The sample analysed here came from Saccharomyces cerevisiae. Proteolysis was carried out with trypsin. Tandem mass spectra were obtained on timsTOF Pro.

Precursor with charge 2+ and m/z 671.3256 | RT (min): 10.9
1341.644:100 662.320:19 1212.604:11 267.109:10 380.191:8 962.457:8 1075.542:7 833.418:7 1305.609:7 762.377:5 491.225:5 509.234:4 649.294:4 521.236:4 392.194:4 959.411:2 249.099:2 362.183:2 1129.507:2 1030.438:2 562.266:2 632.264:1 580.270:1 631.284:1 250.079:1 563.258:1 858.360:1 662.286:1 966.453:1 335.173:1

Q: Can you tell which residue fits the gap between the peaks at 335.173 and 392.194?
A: The match is glycine (G): gap 57.021, residue mass 57.021.

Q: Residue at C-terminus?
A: K = lysine.

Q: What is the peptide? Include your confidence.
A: EHLEALQEGGMK (high, 99%)

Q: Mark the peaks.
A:
249.099: b2-H2O
267.109: b2
335.173: y3
362.183: b3-H2O
380.191: b3
392.194: y4
491.225: b4-H2O
509.234: b4
521.236: y5
580.270: b5
631.284: y6-H2O
632.264: y6-NH3
649.294: y6
662.320: parent-H2O^2
762.377: y7
833.418: y8
962.457: y9
1075.542: y10
1212.604: y11
1341.644: parent